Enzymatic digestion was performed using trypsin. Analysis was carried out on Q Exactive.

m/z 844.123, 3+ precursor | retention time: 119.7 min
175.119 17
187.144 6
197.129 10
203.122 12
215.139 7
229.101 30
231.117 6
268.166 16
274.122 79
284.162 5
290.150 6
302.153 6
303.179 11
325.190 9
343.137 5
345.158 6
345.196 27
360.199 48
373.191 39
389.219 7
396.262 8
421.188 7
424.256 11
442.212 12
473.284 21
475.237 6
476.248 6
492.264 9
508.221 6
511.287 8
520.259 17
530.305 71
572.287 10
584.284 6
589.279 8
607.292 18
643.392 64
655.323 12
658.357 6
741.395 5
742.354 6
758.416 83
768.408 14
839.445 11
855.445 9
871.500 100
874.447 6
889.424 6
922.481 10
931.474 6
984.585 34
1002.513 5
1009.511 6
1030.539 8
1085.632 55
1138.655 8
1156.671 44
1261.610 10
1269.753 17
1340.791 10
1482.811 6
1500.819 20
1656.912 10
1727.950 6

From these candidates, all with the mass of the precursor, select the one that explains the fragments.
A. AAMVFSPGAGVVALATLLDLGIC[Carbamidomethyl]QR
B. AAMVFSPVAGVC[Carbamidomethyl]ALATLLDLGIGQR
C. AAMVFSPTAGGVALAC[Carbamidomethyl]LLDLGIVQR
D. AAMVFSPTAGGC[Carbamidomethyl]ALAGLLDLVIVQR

B; AAMVFSPVAGVC[Carbamidomethyl]ALATLLDLGIGQR. Matching b and y ions: 7 for A, 24 for B, 6 for C and 6 for D.

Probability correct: 99%
Explained peaks: 175.119 y1; 303.179 y2; 360.199 y3; 473.284 y4; 530.305 y5; 643.392 y6; 758.416 y7; 871.500 y8; 984.585 y9; 1085.632 y10; 1156.671 y11; 1269.753 y12; 1340.791 y13; 1500.819 y14; 1656.912 y16; 1727.950 y17; 274.122 b3; 373.191 b4; 520.259 b5; 607.292 b6; 874.447 b9; 931.474 b10; 1030.539 b11; 1261.610 b13; 741.395 y7-NH3; 1138.655 y11-H2O; 1482.811 y14-H2O; 589.279 b6-H2O; 345.196 a4; 492.264 a5; 187.144 internal TL-CO; 197.129 internal PV; 203.122 internal MV-CO; 215.139 internal TL; 231.117 internal MV; 268.166 internal PVA; 284.162 internal SPV; 302.153 internal AMV; 325.190 internal PVAG; 345.158 internal C[Carbamidomethyl]AL; 424.256 internal PVAGV; 584.284 internal PVAGVC[Carbamidomethyl]